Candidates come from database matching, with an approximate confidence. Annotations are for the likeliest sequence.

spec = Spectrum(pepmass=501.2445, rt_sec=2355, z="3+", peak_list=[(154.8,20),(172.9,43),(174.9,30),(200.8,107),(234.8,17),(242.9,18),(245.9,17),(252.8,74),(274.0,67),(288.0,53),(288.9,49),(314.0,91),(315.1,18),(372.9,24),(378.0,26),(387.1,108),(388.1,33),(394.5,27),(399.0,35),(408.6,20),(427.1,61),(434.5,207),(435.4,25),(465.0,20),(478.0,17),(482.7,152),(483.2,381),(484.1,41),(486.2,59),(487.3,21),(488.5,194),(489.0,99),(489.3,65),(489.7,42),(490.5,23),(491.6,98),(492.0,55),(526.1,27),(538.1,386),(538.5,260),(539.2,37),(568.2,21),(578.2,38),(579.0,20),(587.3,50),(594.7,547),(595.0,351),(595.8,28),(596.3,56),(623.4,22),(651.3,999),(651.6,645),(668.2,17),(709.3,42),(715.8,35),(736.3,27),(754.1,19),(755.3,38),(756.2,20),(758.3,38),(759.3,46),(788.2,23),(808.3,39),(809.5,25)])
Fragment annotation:
- 174.9: y1 +R
- 408.6: y7++
- 488.5: y8++ +C(cam)
- 538.1: y9++ +V
- 594.7: y10++ +I
- 651.3: y11++ +I
- 434.5: y11+++
- 715.8: y12++ +E
- 200.8: b2 +AE
- 314.0: b3 +I
- 427.1: b4 +I
- 526.1: b5 +V
- 172.9: a2
Sequence: AEIIVC(cam)ADNFHGR
Assignment confidence: 0.99
Molecular formula: C64H100N20O20S
Mass error: -1.8 ppm
Bonds covered: 7 of 12
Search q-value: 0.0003
Measured neutral mass: 1500.712 Da
Order not shown by the fragments: A7-G12

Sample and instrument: Sample origin: Rhizobium cf. leguminosarum. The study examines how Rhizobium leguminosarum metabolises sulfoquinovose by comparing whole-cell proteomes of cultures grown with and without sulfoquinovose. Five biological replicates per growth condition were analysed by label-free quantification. Sample conditions: material: whole cell lysate; treatment: sulfoquinovose. Protease: trypsin. Acquisition: CID on LTQ Orbitrap Elite. MS2 resolution: low (0.5 m/z tolerance).